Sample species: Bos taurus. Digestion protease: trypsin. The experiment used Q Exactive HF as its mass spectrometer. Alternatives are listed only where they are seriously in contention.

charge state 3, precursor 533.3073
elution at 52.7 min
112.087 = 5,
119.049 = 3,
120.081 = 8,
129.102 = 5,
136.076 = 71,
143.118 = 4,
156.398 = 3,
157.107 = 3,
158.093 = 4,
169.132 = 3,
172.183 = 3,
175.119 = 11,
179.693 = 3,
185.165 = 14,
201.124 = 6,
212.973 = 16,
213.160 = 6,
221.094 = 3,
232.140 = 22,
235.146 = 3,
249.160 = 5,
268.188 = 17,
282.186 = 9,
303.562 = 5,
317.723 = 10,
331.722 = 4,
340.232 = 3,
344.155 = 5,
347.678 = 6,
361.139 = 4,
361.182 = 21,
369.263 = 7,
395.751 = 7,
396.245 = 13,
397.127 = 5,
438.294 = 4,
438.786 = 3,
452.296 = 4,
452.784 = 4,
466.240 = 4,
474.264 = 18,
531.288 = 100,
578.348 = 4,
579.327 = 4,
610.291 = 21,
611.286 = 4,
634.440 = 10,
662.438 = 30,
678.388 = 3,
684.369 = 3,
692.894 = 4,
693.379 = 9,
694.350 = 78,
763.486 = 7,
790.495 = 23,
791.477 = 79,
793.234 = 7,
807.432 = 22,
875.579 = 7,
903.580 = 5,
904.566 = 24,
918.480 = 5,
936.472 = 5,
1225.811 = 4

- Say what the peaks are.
  175.119 -> y(1) +R | 232.140 -> y(2) +G | 361.182 -> y(3) +E | 474.264 -> y(4) +I | 531.288 -> y(5) +G | 694.350 -> y(6) +Y | 347.678 -> y(6)^2 | 807.432 -> y(7) +I | 936.472 -> y(8) +Q(deam) | 693.379 -> y(12)^2 | 213.160 -> b(2) +LV | 369.263 -> b(3) +R | 282.186 -> b(5)^2 +PP | 662.438 -> b(6) +V | 331.722 -> b(6)^2 | 791.477 -> b(7) +Q(deam) | 396.245 -> b(7)^2 | 904.566 -> b(8) +I | 452.784 -> b(8)^2 | 157.107 -> y(1)-18 | 158.093 -> y(1)-17 | 344.155 -> y(3)-17 | 918.480 -> y(8)-18 | 684.369 -> y(12)-18^2 | 185.165 -> a(2) | 634.440 -> a(6) | 763.486 -> a(7) | 221.094 -> internal-YG | 112.087 -> imm(R-17) | 136.076 -> imm(Y)

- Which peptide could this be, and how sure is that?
  LVRPPVQ(deam)IYGIEGR (0.99)

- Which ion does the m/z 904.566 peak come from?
  The identity of the m/z 904.566 peak is b(8): the first 8 residues (LVRPPVQI), charge 1+.

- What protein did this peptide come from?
  ATP synthase peripheral stalk subunit OSCP, mitochondrial (ATP5PO, P13621), residues 27 to 40 (shared; other genes: 1).

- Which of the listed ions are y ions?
  y1, y2, y3, y4, y5, y6, y7, y8 and y12.